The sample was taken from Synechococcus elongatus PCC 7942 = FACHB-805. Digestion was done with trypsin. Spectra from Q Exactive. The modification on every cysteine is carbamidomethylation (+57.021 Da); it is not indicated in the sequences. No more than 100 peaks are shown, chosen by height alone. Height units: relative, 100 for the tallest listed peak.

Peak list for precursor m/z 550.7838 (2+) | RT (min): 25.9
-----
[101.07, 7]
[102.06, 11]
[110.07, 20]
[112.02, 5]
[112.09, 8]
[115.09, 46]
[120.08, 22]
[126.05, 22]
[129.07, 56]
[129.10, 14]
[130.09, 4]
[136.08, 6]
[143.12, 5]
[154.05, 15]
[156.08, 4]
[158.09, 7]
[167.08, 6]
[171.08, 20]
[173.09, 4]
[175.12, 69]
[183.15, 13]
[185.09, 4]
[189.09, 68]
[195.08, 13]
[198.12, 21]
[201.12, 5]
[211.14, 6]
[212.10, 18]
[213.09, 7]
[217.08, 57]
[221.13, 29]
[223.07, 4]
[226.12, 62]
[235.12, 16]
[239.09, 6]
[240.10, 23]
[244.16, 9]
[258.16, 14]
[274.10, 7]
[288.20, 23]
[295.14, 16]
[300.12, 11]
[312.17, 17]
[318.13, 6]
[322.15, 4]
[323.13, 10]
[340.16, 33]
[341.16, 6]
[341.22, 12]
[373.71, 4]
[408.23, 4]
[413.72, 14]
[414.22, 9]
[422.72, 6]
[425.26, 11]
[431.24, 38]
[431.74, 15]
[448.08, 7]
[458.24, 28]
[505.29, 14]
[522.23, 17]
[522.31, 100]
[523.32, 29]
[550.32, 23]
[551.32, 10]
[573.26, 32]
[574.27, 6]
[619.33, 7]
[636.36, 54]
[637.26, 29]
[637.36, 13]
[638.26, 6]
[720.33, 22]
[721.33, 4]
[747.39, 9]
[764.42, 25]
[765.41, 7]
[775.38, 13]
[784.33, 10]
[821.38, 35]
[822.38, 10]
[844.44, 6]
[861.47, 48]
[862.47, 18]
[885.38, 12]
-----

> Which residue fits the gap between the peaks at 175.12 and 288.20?
The gap equals 113.08 and corresponds to leucine or isoleucine (L/I), which has a residue mass of 113.08.

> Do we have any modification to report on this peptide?
Yes, the peptide is modified: cyclisation to pyroglutamate on the N-terminus.

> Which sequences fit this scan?
(-17.03)-QQPQNPHLR
Confidence: near certain

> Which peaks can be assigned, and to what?
175.12 -> y1, 288.20 -> y2, 425.26 -> y3, 522.31 -> y4, 636.36 -> y5, 764.42 -> y6, 861.47 -> y7, 431.24 -> y7(2+), 240.10 -> b2, 158.09 -> y1-NH3, 408.23 -> y3-NH3, 505.29 -> y4-NH3, 619.33 -> y5-NH3, 747.39 -> y6-NH3, 844.44 -> y7-NH3, 422.72 -> y7-NH3(2+), 223.07 -> b2-NH3, 212.10 -> a2, 340.16 -> int. PQN, 101.07 -> immonium Q, 110.07 -> immonium H, 112.09 -> immonium R-NH3, 341.16 -> int. PQN M+1, 431.74 -> y7(2+) M+1, 523.32 -> y4 M+1, 637.36 -> y5 M+1, 765.41 -> y6 M+1, 862.47 -> y7 M+1
Likely interfering peptide: SETFDAEM(+15.99)R/2 at m/z 551.23, with 217.08 -> b2, 318.13 -> b3, 322.15 -> y2, 522.23 -> y4, 637.26 -> y5, 784.33 -> y6, 885.38 -> y7